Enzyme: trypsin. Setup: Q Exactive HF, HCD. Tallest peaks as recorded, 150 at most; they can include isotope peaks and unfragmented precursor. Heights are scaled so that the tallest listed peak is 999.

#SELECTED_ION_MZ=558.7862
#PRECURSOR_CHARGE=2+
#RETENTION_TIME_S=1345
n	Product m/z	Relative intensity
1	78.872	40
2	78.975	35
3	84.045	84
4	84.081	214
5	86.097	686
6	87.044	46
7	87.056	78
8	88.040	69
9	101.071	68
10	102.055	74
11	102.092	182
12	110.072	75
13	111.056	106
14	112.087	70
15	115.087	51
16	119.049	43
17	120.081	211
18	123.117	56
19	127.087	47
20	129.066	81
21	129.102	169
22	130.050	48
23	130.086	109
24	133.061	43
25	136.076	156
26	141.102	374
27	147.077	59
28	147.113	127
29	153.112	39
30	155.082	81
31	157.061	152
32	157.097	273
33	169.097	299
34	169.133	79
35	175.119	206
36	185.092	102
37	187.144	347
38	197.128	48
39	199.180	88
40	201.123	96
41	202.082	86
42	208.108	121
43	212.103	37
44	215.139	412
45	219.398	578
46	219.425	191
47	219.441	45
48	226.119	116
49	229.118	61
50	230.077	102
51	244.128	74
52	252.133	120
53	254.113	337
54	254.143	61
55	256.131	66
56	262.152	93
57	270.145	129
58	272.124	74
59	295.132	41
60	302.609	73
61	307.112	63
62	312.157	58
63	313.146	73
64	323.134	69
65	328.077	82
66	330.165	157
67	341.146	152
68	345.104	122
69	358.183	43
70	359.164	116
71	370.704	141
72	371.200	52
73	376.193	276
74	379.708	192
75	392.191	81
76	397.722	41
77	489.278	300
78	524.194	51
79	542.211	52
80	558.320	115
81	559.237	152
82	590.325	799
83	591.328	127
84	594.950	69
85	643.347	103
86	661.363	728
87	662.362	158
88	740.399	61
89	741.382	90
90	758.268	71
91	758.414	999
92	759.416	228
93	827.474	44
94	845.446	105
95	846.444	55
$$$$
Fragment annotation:
175.119 → y1 +R
262.152 → y2 +S
489.278 → y4 +VQ
590.325 → y5 +T
661.363 → y6 +A
758.414 → y7 +P
379.708 → y7^2
845.446 → y8 +S
272.124 → b3 +EAA
643.347 → y6-H2O
740.399 → y7-H2O
741.382 → y7-NH3
370.704 → y7-H2O^2
371.200 → y7-NH3^2
254.113 → b3-H2O
341.146 → b4-H2O
102.055 → a1
244.128 → a3
252.133 → int PAT-H2O
256.131 → int ASP
270.145 → int PAT
84.045 → imm E-H2O
101.071 → imm Q
112.087 → imm R-NH3
591.328 → y5 isotope
662.362 → y6 isotope
759.416 → y7 isotope
846.444 → y8 isotope
Best candidate: EAASPATVQSR (0.99)
Mods: none
Molecular formula: C45H77N15O18
Calculated mass: 1115.5571 Da
Error: +0.7 ppm
Matched intensity: 40%
Bonds covered: 7 of 10
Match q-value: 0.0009
Termini: one end was not made by the enzyme
Order not fixed by the main ion series: E1-A3, V8-Q9